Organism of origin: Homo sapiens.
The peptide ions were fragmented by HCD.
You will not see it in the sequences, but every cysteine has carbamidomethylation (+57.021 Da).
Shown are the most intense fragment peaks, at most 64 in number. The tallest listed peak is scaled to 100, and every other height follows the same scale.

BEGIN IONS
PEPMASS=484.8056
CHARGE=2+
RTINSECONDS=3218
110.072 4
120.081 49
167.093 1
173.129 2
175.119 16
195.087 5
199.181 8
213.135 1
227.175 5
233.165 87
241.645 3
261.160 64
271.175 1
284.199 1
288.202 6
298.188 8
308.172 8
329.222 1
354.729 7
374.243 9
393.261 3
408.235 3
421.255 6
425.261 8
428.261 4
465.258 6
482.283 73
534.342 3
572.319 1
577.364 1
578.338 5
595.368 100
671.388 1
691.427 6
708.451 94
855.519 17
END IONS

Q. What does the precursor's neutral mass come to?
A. The expression (m/z − 1.00728) × 2 evaluates to 967.597 Da.

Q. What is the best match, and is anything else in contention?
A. LFILGHLR
Reliability: 0.99
Also possible: n/a

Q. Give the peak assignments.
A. immonium H at 110.072; immonium F at 120.081; internal-GH-CO at 167.093; y1 at 175.119; internal-GH at 195.087; internal-IL-CO at 199.181; internal-IL at 227.175; a2 at 233.165; y4²⁺ at 241.645; b2 at 261.160; y2-NH3 at 271.175; y2 at 288.202; y5²⁺ at 298.188; internal-LGH at 308.172; y6²⁺ at 354.729; b3 at 374.243; y3-NH3 at 408.235; internal-ILGH at 421.255; y3 at 425.261; y7²⁺ at 428.261; y4-NH3 at 465.258; y4 at 482.283; y5-NH3 at 578.338; y5 at 595.368; y6-NH3 at 691.427; y6 at 708.451; y7 at 855.519

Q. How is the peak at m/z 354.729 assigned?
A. Assignment for m/z 354.729: y6²⁺, i.e. the last 6 residues (ILGHLR), charge 2+.